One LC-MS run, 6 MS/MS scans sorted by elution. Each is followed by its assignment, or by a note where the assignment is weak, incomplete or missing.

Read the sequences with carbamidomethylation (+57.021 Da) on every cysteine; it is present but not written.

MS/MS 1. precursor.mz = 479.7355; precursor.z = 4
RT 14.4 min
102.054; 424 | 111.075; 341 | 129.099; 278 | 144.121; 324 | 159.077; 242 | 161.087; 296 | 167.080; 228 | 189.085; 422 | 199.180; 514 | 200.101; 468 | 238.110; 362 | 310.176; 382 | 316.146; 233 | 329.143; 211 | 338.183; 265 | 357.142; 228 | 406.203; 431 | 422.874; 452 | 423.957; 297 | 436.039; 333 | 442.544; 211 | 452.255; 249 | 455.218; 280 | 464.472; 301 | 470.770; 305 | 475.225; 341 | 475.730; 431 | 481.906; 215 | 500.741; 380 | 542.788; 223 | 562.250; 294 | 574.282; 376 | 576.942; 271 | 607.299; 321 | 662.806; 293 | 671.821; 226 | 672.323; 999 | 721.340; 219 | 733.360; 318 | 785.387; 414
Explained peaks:
102.054 → E immonium
189.085 → b2
329.143 → b4-H2O
338.183 → HSL internal
475.225 → precursor-H2O^4
500.741 → y8^2
562.250 → b12-NH3^2
574.282 → b6
607.299 → y11^2
662.806 → y12-H2O^2
671.821 → y12^2
785.387 → y14^2
Interpretation: TSSAQVEGGVHSLHSYEK (prob. 0.90)
Calculated monoisotopic mass: 1914.9072 Da
Precursor mass error: +3.0 ppm
Cleavages seen: 5 of 17
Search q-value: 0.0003
Protein's organism: Homo sapiens

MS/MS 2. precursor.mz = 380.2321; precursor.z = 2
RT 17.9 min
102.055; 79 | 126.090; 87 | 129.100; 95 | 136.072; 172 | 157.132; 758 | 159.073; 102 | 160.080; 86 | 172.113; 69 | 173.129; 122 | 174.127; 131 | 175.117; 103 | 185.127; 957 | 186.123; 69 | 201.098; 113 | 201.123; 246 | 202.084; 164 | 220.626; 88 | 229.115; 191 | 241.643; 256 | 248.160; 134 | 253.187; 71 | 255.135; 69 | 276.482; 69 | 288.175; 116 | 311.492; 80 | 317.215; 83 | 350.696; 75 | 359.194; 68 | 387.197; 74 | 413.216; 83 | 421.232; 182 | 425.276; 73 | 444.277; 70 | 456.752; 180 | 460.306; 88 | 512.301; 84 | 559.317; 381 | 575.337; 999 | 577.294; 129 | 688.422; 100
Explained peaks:
129.100 → y1-H2O
157.132 → a2
173.129 → VT-CO internal
185.127 → b2
201.123 → VT internal
229.115 → ID internal
248.160 → y2
288.175 → y5^2
460.306 → y4
512.301 → b5
575.337 → y5
688.422 → y6
Interpretation: AIDLVTK (prob. 0.90)
Calculated monoisotopic mass: 758.4538 Da
Precursor mass error: -5.5 ppm
Cleavages seen: 4 of 6
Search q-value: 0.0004
Protein's organism: Homo sapiens

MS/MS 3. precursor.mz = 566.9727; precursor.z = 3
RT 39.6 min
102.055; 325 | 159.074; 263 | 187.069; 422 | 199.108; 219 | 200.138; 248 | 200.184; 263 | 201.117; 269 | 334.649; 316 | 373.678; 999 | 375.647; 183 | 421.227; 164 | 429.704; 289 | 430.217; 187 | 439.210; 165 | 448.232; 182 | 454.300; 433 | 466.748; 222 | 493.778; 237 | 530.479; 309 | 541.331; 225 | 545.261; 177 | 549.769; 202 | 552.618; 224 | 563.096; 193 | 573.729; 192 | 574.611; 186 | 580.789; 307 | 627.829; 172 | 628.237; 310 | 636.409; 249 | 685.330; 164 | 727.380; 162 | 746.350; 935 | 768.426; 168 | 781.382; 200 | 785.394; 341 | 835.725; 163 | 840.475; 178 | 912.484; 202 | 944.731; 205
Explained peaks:
102.055 → E immonium
200.138 → a2
373.678 → y6^2
430.217 → y7^2
454.300 → b4
541.331 → b5
636.409 → b6-H2O
727.380 → y13-H2O^2
746.350 → y6
840.475 → b8
Interpretation: NILLSIGELPQEMNK (prob. 0.90)
Calculated monoisotopic mass: 1697.9022 Da
Precursor mass error: -3.5 ppm
Cleavages seen: 4 of 14
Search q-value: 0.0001
Protein's organism: Homo sapiens

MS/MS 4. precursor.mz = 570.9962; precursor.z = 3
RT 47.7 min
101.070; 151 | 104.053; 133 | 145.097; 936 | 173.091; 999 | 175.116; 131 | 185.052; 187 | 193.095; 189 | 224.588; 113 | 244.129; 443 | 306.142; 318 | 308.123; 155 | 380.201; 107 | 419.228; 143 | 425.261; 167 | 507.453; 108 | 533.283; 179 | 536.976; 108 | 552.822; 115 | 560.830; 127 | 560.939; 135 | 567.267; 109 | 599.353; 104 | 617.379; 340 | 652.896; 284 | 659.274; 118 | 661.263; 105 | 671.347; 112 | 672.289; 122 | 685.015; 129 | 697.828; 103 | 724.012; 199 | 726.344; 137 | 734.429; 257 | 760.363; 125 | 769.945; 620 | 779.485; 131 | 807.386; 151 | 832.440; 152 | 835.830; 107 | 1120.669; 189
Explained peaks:
101.070 → Q immonium
104.053 → M immonium
145.097 → a2
173.091 → b2
175.116 → y1
244.129 → b3
306.142 → AAY internal
419.228 → AYAI internal
425.261 → y3
560.830 → y9^2
617.379 → y10^2
652.896 → y11^2
734.429 → y12^2
769.945 → y13^2
779.485 → y6
1120.669 → y9
Interpretation: TAAYAIPMLQLLLHR (prob. 0.99)
Calculated monoisotopic mass: 1709.9651 Da
Precursor mass error: +1.0 ppm
Cleavages seen: 8 of 14
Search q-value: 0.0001
Protein's organism: Homo sapiens

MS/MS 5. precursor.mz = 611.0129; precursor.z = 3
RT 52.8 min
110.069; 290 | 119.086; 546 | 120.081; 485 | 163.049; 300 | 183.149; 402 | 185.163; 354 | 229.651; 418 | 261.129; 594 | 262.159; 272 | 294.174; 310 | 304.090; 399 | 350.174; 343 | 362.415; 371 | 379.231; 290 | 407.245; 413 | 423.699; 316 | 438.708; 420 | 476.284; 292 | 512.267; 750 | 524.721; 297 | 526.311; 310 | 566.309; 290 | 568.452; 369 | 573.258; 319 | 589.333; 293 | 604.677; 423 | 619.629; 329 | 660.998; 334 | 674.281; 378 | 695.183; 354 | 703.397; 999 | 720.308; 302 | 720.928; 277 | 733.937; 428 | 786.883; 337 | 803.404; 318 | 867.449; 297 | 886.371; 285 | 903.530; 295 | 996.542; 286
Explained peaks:
566.309 → y10^2
703.397 → y6
720.928 → y13^2
Interpretation: YNIIPVLSDILQESVK (prob. 0.60)

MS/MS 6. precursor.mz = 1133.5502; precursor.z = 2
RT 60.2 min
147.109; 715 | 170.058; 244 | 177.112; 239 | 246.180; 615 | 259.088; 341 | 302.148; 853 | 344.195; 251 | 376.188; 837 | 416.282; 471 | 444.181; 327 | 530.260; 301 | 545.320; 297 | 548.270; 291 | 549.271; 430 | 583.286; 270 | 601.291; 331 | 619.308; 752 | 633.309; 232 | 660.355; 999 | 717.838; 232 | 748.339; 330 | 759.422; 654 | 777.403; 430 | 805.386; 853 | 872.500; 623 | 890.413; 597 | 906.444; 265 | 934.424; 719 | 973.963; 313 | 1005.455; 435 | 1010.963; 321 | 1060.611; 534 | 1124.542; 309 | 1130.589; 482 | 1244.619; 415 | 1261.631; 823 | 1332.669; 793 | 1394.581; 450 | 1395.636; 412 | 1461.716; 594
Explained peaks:
246.180 → y2
302.148 → b3-H2O
376.188 → FLD internal
416.282 → y4
530.260 → b5-H2O
545.320 → y5
548.270 → b5
601.291 → b6-H2O
619.308 → b6
660.355 → y6
759.422 → y7
805.386 → b7
872.500 → y8
934.424 → b8
973.963 → y17^2
1005.455 → b9
1124.542 → precursor-H2O^2
1130.589 → y10
1244.619 → y11-NH3
1261.631 → y11
1332.669 → y12
1394.581 → b12
1461.716 → y13
Interpretation: ATFLDAWEAMEELVDEGLVK (prob. 0.99)
Calculated monoisotopic mass: 2265.0875 Da
Precursor mass error: -0.7 ppm
Cleavages seen: 13 of 19
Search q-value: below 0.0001
Protein's organism: Homo sapiens

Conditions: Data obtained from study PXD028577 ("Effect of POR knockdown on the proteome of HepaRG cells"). Sample: Homo sapiens. Proteomic effects of CRISPR/Cas9-mediated POR knockdown in the human hepatic cell line HepaRG were studied. Two independent POR knockdown lines were compared with a vector control line using label-free LC-MS/MS, with three biological replicates each. Sample conditions: strain: HepaRG; material: differentiated HepaRG cells. Enzymatic digestion was performed using trypsin. The experiment used 6550 iFunnel Q-TOF LC/MS as its mass spectrometer.